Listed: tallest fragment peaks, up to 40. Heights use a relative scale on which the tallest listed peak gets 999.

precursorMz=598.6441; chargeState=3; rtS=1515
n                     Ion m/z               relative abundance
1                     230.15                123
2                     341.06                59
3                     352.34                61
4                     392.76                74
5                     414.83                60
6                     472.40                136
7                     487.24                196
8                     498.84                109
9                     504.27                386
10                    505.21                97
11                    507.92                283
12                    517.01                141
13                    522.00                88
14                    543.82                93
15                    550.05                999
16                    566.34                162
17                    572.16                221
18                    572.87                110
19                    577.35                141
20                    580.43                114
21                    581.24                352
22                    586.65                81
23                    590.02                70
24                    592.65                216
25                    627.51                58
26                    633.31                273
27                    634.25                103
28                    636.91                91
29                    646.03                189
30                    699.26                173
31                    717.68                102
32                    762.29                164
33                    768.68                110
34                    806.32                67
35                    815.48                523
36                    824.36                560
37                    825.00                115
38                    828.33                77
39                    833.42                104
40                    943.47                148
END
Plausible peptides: {"EETK[TMT6plex]EDAEEK[TMT6plex]Q": "99%"}
Modified residues: a TMT 6/10/11-plex tag on K4 and a TMT 6/10/11-plex tag on K10
Monoisotopic mass: 1792.9096 Da
Precursor error: +0.5 ppm
Matched intensity: 74%
Cleavages seen: 6 of 10
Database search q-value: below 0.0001
Protein: Ran-specific GTPase-activating protein (RANBP1, P43487)
Residues: 191-201
Protein's organism: Homo sapiens
Fragment matches:
b(5)-H2O(2+): 414.83
b(6)-H2O(2+): 472.40
y(2)-NH3: 487.24
y(2): 504.27
y(2) M+1: 505.21
b(7)-H2O(2+): 507.92
b(7)(2+): 517.01
b(10)(3+): 550.05
b(8)(2+): 581.24
precursor-H2O(3+): 592.65
y(3): 633.31
y(3) M+1: 634.25
b(9)-H2O(2+): 636.91
b(9)(2+): 646.03
b(4)-H2O: 699.26
y(4): 762.29
y(9)(2+): 768.68
b(10)-H2O(2+): 815.48
b(10)(2+): 824.36
b(5)-H2O: 828.33
y(5): 833.42
b(6)-H2O: 943.47

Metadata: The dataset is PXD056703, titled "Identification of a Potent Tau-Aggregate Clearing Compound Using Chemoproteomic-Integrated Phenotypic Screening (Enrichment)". The sample under study is from Homo sapiens. The protease here was trypsin. Mass spectrometer: Orbitrap Fusion Lumos. Fragmentation method: CID. Low-resolution MS/MS; allow 0.5 m/z on fragment masses.